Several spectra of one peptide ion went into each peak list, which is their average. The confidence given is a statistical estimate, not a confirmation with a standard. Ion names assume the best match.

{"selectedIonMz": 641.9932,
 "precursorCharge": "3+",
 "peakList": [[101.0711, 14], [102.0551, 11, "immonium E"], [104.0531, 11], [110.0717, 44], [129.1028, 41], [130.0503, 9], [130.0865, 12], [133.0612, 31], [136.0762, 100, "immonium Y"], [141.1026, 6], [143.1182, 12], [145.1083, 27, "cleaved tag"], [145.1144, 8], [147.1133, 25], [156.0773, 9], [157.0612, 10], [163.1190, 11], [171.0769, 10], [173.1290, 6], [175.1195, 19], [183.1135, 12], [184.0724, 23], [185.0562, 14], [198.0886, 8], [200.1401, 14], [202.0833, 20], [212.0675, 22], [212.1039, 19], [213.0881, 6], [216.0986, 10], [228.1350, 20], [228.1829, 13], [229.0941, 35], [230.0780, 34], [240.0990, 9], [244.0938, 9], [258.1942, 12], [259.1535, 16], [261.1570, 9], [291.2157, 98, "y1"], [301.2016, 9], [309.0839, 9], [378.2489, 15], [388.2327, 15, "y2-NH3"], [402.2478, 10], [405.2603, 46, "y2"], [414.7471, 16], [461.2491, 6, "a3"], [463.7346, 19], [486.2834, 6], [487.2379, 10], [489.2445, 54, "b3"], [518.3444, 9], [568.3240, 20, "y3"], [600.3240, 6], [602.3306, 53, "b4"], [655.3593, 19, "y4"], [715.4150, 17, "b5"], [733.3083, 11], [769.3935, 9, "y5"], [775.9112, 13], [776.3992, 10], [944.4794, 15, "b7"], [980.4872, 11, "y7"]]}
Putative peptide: (itraq4)-TNEIINDPNNSYNK(itraq4)
Assignment confidence: secure
Elemental formula: C76[13C]6H130N22[15N]2O29
Calculated mass: 1922.9578 Da
Explained intensity: 41%
Cleavages seen: 9 of 13
Residues the ladder does not order: T1-E3, N6-D7, P8-N9

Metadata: The specimen is from Plasmodium falciparum. Precursors were fragmented using HCD.